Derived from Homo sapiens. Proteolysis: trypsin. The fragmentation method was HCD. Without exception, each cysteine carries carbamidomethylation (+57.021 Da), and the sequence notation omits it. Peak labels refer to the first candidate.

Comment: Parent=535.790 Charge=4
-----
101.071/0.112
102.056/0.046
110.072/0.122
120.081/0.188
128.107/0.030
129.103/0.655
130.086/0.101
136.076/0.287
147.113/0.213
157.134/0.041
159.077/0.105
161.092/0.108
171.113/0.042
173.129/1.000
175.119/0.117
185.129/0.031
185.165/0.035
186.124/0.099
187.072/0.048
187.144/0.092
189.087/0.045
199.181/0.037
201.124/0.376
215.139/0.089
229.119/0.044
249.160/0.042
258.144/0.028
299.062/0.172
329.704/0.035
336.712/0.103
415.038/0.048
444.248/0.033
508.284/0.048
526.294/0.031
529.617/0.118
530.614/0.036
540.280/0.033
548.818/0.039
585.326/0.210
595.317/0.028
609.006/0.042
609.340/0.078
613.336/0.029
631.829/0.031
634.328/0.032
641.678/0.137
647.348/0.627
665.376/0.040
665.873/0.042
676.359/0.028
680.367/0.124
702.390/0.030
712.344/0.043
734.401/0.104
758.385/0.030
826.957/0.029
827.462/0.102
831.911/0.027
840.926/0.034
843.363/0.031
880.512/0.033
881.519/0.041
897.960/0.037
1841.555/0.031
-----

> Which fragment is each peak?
{"147.113": "y1", "548.818": "y9 2+", "613.336": "y10 2+", "734.401": "y12 2+", "826.957": "y14 2+", "585.326": "y15 3+", "609.006": "y16 3+", "647.348": "y17 3+", "680.367": "y18 3+", "201.124": "b2", "129.103": "y1-H2O", "130.086": "y1-NH3", "173.129": "a2", "159.077": "internal TG", "186.124": "internal GK", "187.072": "internal DA", "187.144": "internal LT-CO", "215.139": "internal LT", "258.144": "internal KE", "102.056": "imm. E", "110.072": "imm. H", "609.340": "y16 3+ iso1"}

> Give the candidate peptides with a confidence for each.
TVDATGKEIELTHRMPTLK
Probability: 0.99

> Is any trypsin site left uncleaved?
Cleavage was missed after K7 and R14, for a total of 2.